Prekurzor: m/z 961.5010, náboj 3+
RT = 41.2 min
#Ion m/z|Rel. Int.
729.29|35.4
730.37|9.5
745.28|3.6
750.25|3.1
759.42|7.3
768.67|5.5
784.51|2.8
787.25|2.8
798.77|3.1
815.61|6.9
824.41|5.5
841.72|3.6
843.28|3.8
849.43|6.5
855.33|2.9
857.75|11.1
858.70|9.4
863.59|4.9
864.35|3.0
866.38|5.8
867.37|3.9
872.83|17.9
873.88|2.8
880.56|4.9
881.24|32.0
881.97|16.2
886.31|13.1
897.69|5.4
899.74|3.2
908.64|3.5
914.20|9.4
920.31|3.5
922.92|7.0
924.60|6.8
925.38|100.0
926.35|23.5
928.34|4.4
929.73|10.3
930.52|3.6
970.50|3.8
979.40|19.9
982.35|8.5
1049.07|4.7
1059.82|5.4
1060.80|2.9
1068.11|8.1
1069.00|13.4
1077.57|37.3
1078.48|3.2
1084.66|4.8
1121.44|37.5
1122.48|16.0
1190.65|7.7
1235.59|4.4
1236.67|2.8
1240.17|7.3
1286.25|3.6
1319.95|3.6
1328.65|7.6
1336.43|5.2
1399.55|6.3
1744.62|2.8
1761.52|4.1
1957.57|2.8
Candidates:
1. LIPHNPNAGLSD(cam)LM(ox)TNPVPVPEVQEK (about even)
2. LIPH(cam)NPNAGLSDLM(ox)TNPVPVPEVQEK (less likely)
3. (cam)-LIPHNPNAGLSDLM(ox)TNPVPVPEVQEK (less likely)
Localization is not certain.
Fragment assignments, taking the likeliest candidate:
  729.29 y6+
  925.38 y8+
  1121.44 y10+
  1235.59 y11+
  798.77 y14++
  928.34 y16++
  1049.07 y19++
  1328.65 y24++
  914.20 b9+
  1399.55 b13+
  824.41 b15++
  881.24 b16++
  929.73 b17++
  979.40 b18++
  1077.57 b20++
  1190.65 b22++
  1240.17 b23++
  872.83 b16-NH3++ or b16-H2O++
  886.31 y24+++ or a9+
  1069.00 b20-NH3++ or b20-H2O++
  730.37 y6+ isotope
  926.35 y8+ isotope
  1122.48 y10+ isotope
  1236.67 y11+ isotope

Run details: Sample species: Mus musculus. Sample details: material: heart ventricle lysate. The proteins were cleaved with trypsin. Peptides were fragmented with CID and the spectra were recorded on LTQ Orbitrap Discovery. Expect fragment mass errors of up to 0.5 m/z.